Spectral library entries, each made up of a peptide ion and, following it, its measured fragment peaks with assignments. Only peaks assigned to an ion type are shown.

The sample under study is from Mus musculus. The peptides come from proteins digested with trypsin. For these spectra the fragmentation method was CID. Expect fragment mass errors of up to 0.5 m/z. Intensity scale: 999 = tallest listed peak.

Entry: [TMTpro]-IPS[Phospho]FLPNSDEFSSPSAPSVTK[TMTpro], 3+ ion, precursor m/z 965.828
418.31; I=562 "b1" / 451.25; I=220 "y1" / 545.68; I=317 "y8++" / 552.45; I=312 "y2" / 816.23; I=120 "b11++" / 835.47; I=999 "y5"
836.50; I=330 "y5 M+1" / 902.93; I=113 "b14-H3PO4++" / 903.67; I=242 "b13++" / 941.44; I=342 "b6-H3PO4" / 942.47; I=679 "b5" / 943.45; I=140 "b5 M+1"
946.37; I=273 "b15-H3PO4++" / 977.75; I=111 "y16++" / 1021.96; I=188 "b16-H2O++" / 1030.78; I=88 "b17-H3PO4++ or b16++" / 1079.98; I=141 "b17++" / 1090.53; I=285 "y8"
1091.58; I=149 "y8 M+1" / 1163.48; I=120 "b19-H2O++" / 1223.20; I=157 "b20++" / 1239.66; I=224 "y20++" / 1787.76; I=108 "b13-H2O" / 1805.86; I=146 "b13"
1806.77; I=99 "b13 M+1"
ID confidence: 0.95

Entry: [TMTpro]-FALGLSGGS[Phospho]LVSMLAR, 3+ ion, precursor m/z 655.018
246.19; I=156 "y2" / 359.30; I=371 "y3" / 360.24; I=53 "y3 M+1" / 403.95; I=84 "b5++" / 447.29; I=97 "b6++" / 490.31; I=138 "y4"
504.50; I=155 "b8++" / 523.29; I=50 "b2" / 535.81; I=38 "y10++" / 538.96; I=227 "b9-H3PO4++" / 577.30; I=739 "y5" / 578.34; I=116 "y5 M+1"
579.44; I=132 "y11++" / 586.81; I=80 "y12-H3PO4++" / 595.51; I=827 "b10-H3PO4++" / 676.36; I=355 "y6" / 677.49; I=58 "y6 M+1" / 684.94; I=31 "b11-H2O++"
688.58; I=61 "b12-H3PO4++" / 693.91; I=999 "b11++" / 728.52; I=319 "b12-H2O++" / 737.32; I=126 "b12++" / 794.09; I=664 "b13-H2O++" / 803.08; I=177 "b13++"
806.53; I=174 "b5" / 807.71; I=36 "b5 M+1" / 810.66; I=32 "b14-H3PO4++" / 846.05; I=29 "b15-H3PO4++" / 859.66; I=636 "b14++" / 895.28; I=577 "b15++"
1076.55; I=56 "b9-H3PO4"
ID confidence: 0.99